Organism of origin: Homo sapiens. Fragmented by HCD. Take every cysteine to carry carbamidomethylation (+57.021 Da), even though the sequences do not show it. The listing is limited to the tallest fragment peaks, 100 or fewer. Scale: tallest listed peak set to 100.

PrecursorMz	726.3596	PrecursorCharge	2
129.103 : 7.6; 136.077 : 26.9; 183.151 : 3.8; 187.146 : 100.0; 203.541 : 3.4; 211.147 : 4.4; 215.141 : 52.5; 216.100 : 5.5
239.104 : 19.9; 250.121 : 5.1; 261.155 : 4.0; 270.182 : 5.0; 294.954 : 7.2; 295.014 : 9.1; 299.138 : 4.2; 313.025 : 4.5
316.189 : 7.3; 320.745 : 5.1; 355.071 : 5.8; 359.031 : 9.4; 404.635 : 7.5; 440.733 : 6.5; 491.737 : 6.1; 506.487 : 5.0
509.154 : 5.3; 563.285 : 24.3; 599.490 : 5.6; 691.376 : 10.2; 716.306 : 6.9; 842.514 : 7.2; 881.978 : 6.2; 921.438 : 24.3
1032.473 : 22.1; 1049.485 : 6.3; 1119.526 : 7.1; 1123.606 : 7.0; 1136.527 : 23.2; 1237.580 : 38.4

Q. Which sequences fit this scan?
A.
- TLTSQDDKPLNYG: 0.99

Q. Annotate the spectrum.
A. {"136.077": "imm. Y", "183.151": "internal PL-CO", "187.146": "a2", "211.147": "internal PL", "215.141": "b2", "216.100": "internal SQ", "239.104": "y2", "316.189": "b3", "563.285": "y5", "691.376": "y6", "921.438": "y8", "1032.473": "y9-NH3", "1049.485": "y9", "1136.527": "y10", "1237.580": "y11"}

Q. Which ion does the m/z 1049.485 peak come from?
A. The peak at m/z 1049.485 is assigned to y9, which represents the last 9 residues (QDDKPLNYG), charge 1+.

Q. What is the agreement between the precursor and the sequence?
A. With a calculated m/z of 726.3543, the error comes to +7.3 ppm.

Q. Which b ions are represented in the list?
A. b2 and b3.

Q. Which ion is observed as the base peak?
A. Ion: a2. m/z: 187.146. Corresponds to the first 2 residues (TL), charge 1+, minus CO.